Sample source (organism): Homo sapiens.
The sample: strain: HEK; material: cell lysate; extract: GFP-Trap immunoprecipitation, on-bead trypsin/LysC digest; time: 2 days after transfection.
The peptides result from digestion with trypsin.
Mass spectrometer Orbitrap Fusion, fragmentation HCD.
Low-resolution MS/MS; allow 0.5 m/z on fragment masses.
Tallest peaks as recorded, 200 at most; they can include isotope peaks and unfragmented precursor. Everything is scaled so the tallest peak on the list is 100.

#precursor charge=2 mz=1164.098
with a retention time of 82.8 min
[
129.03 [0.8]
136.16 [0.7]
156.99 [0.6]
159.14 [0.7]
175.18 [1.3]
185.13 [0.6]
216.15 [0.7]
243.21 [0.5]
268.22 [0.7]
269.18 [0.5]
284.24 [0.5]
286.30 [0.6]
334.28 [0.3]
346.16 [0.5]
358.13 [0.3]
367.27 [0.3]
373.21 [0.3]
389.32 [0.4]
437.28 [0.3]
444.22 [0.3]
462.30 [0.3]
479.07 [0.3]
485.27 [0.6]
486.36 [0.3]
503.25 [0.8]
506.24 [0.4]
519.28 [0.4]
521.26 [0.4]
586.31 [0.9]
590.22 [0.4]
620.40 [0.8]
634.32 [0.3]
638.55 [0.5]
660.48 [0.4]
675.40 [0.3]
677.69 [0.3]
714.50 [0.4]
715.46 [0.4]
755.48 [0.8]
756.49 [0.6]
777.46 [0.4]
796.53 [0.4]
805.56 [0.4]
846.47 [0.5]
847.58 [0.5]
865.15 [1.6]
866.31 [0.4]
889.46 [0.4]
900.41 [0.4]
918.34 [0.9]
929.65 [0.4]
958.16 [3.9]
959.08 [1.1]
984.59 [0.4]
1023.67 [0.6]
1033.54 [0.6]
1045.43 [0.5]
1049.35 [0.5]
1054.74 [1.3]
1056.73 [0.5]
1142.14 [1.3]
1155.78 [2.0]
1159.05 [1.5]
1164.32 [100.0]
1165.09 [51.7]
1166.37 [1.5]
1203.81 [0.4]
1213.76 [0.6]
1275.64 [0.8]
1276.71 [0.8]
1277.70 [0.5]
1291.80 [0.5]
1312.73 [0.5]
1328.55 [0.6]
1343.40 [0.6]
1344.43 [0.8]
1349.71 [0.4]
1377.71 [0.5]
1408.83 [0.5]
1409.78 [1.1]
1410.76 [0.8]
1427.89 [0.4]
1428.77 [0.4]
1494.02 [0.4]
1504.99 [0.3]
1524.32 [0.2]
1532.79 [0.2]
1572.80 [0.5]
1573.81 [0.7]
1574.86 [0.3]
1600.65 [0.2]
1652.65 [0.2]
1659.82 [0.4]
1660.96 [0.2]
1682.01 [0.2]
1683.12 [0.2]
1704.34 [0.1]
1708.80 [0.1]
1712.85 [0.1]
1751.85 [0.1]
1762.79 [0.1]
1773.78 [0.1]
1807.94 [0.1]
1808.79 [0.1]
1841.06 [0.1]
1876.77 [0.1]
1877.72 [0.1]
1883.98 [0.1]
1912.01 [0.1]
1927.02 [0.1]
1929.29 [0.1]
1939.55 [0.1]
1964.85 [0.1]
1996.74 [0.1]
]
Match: GIIEGERYPVVMSTYLGVMGR [almost certain, 99%]
Modifications: none | Calculated mass: 2326.1814 Da | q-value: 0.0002 | Observed mass: 2326.181 Da | Order taken from the database: G1-I3, V10-T14, Y15-L16, V18-G20
Labelled peaks: [(175.18, "y1"), (462.30, "y4"), (519.28, "y5"), (1312.73, "y12"), (1409.78, "y13"), (1572.80, "y14"), (865.15, "y15^2"), (929.65, "y16^2"), (958.16, "y17^2"), (284.24, "b3"), (755.48, "b7"), (1532.79, "b14"), (346.16, "y3-NH3"), (444.22, "y4-H2O"), (777.46, "y7-H2O"), (1841.06, "y16-NH3"), (900.41, "b8-H2O"), (136.16, "imm Y"), (1410.76, "y13 M+1")]